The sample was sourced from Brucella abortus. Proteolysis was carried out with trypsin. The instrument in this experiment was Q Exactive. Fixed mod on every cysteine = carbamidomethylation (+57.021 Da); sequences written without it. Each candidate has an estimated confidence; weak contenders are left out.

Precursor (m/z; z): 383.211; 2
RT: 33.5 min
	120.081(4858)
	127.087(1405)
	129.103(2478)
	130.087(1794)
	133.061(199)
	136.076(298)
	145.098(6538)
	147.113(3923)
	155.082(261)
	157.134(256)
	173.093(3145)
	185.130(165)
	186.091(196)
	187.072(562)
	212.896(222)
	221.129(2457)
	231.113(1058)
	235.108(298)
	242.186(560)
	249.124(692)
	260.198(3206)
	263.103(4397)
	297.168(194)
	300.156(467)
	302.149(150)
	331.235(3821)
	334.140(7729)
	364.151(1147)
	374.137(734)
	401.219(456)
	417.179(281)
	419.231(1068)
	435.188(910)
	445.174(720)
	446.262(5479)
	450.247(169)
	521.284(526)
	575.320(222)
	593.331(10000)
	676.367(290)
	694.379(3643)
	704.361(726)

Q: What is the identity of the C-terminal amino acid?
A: Lysine (K)

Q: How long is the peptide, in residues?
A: Its length is 7 residues.

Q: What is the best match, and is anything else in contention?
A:
#1 ATFDALK (near certain, 99%)

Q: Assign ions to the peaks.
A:
120.081	immonium F
129.103	y1-H2O
130.087	y1-NH3
145.098	a2
147.113	y1
155.082	b2-H2O
157.134	internal AL-CO
173.093	b2
185.130	internal AL
187.072	internal DA
221.129	internal TF-CO
231.113	internal TF-H2O
235.108	internal FD-CO
242.186	y2-H2O
249.124	internal TF
260.198	y2
263.103	internal FD
297.168	y5++
300.156	internal DAL
302.149	b3-H2O
331.235	y3
334.140	internal FDA
364.151	internal TFD
417.179	b4-H2O
435.188	b4
446.262	y4
575.320	y5-H2O
593.331	y5
676.367	y6-H2O
694.379	y6